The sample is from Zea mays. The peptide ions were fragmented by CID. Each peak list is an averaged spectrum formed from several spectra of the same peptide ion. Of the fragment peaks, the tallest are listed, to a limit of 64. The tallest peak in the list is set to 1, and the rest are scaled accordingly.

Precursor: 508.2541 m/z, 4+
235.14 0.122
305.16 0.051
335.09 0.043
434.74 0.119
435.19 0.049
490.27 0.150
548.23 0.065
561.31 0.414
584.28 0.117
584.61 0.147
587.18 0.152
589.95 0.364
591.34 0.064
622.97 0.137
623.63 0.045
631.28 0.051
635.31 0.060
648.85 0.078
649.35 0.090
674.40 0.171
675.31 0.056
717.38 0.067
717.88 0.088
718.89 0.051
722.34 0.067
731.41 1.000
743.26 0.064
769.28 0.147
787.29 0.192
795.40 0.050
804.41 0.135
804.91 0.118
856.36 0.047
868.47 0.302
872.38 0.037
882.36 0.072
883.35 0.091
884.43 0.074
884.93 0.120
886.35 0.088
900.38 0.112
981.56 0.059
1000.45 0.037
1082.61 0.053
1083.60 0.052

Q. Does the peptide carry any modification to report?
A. Yes, report carbamidomethylation on C3.

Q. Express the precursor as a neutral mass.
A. 2028.987 Da, found by subtracting 1.00728 from the m/z and multiplying the difference by 4.

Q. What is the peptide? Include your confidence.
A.
1. YVC[+57.0215]SSHDVTIHGLAAMLR (prob. 99%)

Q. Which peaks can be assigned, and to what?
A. a(2) (235.14), internal C[+57.0215]SS (335.09), y(8)++ (434.74), y(4) (490.27), y(5) (561.31), y(16)+++ (589.95), y(11)++ (591.34), y(17)+++ (622.97), y(12)++ (648.85), y(12)++ M+1 (649.35), y(6) (674.40), y(13)++ (717.38), y(13)++ M+1 (717.88), y(7) (731.41), y(15)-H2O++ (795.40), y(15)++ (804.41), y(15)++ M+1 (804.91), y(8) (868.47), y(16)++ (884.43), y(16)++ M+1 (884.93), y(9) (981.56), y(10) (1082.61), y(10) M+1 (1083.60)

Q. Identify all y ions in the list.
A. y4, y5, y6, y7, y8, y9, y10, y11, y12, y13, y15, y16 and y17.